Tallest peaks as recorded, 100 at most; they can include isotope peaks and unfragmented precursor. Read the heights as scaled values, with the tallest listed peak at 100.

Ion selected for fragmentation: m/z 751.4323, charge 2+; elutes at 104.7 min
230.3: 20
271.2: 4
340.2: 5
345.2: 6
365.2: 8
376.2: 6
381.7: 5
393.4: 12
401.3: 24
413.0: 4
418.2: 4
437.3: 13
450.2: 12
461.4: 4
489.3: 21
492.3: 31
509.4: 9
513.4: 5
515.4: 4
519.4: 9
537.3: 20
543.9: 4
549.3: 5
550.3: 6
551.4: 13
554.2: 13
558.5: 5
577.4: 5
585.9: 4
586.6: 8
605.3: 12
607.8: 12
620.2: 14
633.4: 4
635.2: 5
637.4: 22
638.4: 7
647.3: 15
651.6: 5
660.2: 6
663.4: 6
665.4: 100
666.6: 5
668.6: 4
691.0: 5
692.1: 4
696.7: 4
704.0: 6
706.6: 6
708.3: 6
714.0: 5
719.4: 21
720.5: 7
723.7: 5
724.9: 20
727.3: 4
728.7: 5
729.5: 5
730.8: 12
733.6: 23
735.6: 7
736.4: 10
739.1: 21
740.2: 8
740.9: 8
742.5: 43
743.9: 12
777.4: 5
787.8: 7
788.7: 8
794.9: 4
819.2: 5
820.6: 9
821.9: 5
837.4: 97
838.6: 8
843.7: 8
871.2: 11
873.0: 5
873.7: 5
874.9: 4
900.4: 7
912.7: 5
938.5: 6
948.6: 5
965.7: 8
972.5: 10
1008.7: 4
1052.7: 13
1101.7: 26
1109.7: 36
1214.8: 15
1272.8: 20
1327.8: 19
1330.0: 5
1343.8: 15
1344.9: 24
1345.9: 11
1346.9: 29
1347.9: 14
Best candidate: (tmt)-YGSQPPLELIR
Match confidence: 0.99
Modifications: a TMT 6/10/11-plex tag on the N-terminus | Formula: C66[13C]4H113N16[15N]O19 | Cleavages seen: 8 of 10 | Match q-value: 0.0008 | From protein: Dynein heavy chain 6 (PAPYR_5075, A0ABQ8UIG7) | Position in protein: 2344-2354 | Taxon: Paratrimastix pyriformis | Precursor neutral mass: 1500.850 Da | Order taken from the database: P5-L7
Peak labels: 401.3 -> y3 +LIR; 837.4 -> y7; 965.7 -> y8 +Q; 1052.7 -> y9 +S; 1109.7 -> y10 +G; 393.4 -> b1 +(tmt)-Y; 450.2 -> b2 +G; 537.3 -> b3 +S; 665.4 -> b4 +Q; 972.5 -> b7 +PPL; 1101.7 -> b8 +E; 1214.8 -> b9 +L; 1327.8 -> b10 +I; 271.2 -> y2-NH3; 820.6 -> y7-NH3; 948.6 -> y8-NH3; 519.4 -> b3-H2O; 647.3 -> b4-H2O; 365.2 -> a1; 509.4 -> a3; 637.4 -> a4; 742.5 -> precursor-H2O^2; 838.6 -> y7 M+1

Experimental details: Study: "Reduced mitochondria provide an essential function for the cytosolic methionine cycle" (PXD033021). The specimen is from Paratrimastix pyriformis. Sample conditions: material: cells; tmt channels: differential centrifugation subcellular fractions (LOPIT). Proteins were subjected to digestion with trypsin. Spectra from Orbitrap Fusion, fragmentation method CID. The fragment scans are low resolution (about ±0.5 m/z).